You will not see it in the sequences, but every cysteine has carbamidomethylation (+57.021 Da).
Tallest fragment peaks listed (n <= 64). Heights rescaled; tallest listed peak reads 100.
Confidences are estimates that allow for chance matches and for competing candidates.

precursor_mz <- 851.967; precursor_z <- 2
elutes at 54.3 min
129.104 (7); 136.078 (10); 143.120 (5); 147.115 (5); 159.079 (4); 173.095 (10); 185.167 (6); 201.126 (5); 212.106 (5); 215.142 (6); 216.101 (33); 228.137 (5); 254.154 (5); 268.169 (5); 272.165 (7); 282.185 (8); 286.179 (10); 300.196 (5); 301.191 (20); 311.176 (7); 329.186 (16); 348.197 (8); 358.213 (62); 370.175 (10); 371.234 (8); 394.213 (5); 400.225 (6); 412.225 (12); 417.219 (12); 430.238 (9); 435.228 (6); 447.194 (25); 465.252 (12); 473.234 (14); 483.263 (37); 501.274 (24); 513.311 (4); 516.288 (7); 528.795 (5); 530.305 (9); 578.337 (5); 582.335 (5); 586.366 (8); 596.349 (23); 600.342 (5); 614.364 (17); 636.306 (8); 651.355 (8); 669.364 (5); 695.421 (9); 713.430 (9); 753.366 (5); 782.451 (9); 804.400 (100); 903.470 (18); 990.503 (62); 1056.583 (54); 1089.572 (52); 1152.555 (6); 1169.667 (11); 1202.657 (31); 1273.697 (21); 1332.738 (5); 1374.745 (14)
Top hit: TGGLTALVSVPAYDPNK
Reliability: 0.99
Modified residues: none; Formula: C76H123N19O25; Monoisotopic mass: 1701.8938 Da; Explained intensity: 74%; Bond coverage: 12 of 16; Observed mass: 1701.919 Da; Residues whose order the peaks leave open: T1-G2, P11-A12, Y13-D14, P15-N16
What each peak is:
804.400: y7
358.213: y3
990.503: y9
1089.572: y10
483.263: b6-H2O
216.101: b3
1202.657: y11
447.194: internal PAYD
501.274: b6
596.349: b7-H2O
1273.697: y12
301.191: a4
903.470: y8
614.364: b7
329.186: b4
1374.745: y13
412.225: b5-H2O
286.179: internal LTA
173.095: internal TA
136.078: imm(Y)
713.430: b8
695.421: b8-H2O
782.451: b9-H2O
430.238: b5
586.366: a7
636.306: y5
311.176: b4-H2O
272.165: internal GLT
129.104: y1-H2O
215.142: internal LT
147.115: y1
212.106: internal PN
254.154: internal GLT-H2O
268.169: internal VPA
228.137: internal GGL
159.079: b2
Further peaks fit a co-eluting peptide: VSIAYLPADGNVVGLSK (2+, m/z 851.99): b3 300.196, b4 371.234, y11 1056.583, y12 1169.667, y13 1332.738

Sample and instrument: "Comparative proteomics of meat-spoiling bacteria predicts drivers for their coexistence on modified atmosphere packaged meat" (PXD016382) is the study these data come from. Protease used: trypsin. The instrument was Q Exactive HF-X, and the fragmentation method was HCD.